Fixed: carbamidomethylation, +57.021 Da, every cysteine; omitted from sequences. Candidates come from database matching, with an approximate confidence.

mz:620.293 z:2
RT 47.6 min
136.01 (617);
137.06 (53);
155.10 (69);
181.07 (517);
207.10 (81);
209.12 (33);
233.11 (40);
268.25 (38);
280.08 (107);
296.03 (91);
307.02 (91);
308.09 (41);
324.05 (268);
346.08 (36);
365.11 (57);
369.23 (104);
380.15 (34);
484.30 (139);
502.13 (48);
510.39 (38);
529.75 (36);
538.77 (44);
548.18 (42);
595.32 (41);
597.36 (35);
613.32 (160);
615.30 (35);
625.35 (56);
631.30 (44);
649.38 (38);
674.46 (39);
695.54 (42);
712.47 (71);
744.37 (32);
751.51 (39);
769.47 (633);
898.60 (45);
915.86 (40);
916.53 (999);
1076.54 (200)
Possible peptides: {"YCFGVEDTLK(+8)": 0.99}
Chemical formula: C49[13C]6H82N10[15N]2O18S
Monoisotopic mass: 1238.5733 Da
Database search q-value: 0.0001
Organism: Homo sapiens
Residues the ladder does not order: none
Marked peaks:
155.10	y(1)
268.25	y(2)
296.03	a(2)
307.02	y(5)++ or b(2)-NH3
324.05	b(2)
369.23	y(3)
484.30	y(4)
529.75	y(9)-H2O++
538.77	y(9)++
595.32	y(5)-H2O
613.32	y(5)
712.47	y(6)
751.51	y(7)-H2O
769.47	y(7)
898.60	y(8)-H2O
916.53	y(8)
1076.54	y(9)

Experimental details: The biological source of the sample is Homo sapiens. Cleaved with trypsin. Tandem mass spectra were obtained on Orbitrap Ascend by means of HCD fragmentation. The fragment scans are low resolution (about ±0.5 m/z).